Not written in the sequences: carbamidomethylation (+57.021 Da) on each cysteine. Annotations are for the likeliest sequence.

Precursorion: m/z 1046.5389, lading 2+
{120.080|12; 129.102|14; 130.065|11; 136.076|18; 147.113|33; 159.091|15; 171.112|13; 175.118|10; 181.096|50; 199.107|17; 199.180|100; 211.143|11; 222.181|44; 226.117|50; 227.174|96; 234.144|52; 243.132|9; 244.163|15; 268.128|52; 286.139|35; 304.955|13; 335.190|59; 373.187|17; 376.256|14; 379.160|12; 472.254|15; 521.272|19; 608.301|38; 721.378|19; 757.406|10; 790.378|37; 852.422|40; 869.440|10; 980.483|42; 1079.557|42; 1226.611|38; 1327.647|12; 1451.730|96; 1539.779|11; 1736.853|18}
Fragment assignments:
  199.180 a2+
  1451.730 y12+
  227.174 b2+
  335.190 y3+
  268.128 internal PTS-H2O
  234.144 y2+
  181.096 internal PT-H2O
  226.117 internal PQ
  980.483 y8+
  1079.557 y9+
  852.422 y7+
  1226.611 y10+
  608.301 y5+
  286.139 internal PTS
  147.113 y1+
  721.378 y6+
  521.272 y4+
  1736.853 y15+
  199.107 internal PT
  373.187 internal PQF
  472.254 internal PQFV
  159.091 imm W
  129.102 y1-H2O+
  171.112 internal PT-CO
  120.080 imm F
  243.132 internal LE
Candidate peptides:
1. LLEPTSPQFVQMLSWTSK (very strong, 99%)
Formula: C96H150N22O28S
Calculated mass: 2091.0711 Da
Error: -3.7 ppm
Intensity explained: 81%
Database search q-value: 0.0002
Protein's organism: Mus musculus
Stretches of unproven order: P4-S6, P7-Q8

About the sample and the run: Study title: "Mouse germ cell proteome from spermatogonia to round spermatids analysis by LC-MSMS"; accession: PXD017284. Organism: Mus musculus. Conditions of this sample: material: male germ cells; fraction: fraction 5. Enzymatic digestion was performed using trypsin. Fragmentation was carried out by HCD, with Q Exactive HF as the instrument.